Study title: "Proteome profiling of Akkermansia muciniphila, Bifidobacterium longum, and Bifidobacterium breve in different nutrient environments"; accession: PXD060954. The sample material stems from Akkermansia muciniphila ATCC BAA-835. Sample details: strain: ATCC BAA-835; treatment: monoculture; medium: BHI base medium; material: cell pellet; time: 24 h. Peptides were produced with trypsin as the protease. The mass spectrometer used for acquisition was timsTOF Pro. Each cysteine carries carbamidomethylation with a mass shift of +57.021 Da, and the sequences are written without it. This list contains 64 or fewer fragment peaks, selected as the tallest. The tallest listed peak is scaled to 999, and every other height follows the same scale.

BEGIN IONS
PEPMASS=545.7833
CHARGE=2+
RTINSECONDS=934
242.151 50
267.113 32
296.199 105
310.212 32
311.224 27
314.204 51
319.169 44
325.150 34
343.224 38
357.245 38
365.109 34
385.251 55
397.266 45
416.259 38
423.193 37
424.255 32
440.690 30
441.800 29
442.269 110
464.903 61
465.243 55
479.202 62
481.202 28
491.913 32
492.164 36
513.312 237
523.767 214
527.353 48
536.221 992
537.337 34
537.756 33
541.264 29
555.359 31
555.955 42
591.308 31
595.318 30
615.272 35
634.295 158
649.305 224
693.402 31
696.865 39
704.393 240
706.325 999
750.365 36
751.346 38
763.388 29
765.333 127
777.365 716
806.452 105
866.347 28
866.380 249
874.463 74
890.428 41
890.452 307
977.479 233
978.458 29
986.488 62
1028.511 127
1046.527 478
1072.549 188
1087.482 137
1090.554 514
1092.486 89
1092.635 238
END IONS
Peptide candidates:
#1 LSLAGIGCGSR	almost certain, 99%
Calculated monoisotopic mass: 1089.5601 Da
Precursor mass error: -7.4 ppm
Intensity explained: 49%
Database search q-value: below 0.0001
From protein: Oxidoreductase domain protein (Amuc_2166, B2UPU5)
Neutral mass: 1089.552 Da
Order taken from the database: G9-R11
Fragment matches:
int LAG: 242.151
b3-18: 296.199
b3: 314.204
y3: 319.169
b4: 385.251
b5-18: 424.255
b5: 442.269
y4: 479.202
a6: 527.353
y5: 536.221
b6-18: 537.337
b6: 555.359
y6: 649.305
y7: 706.325
y8: 777.365
y9: 890.452
y10: 977.479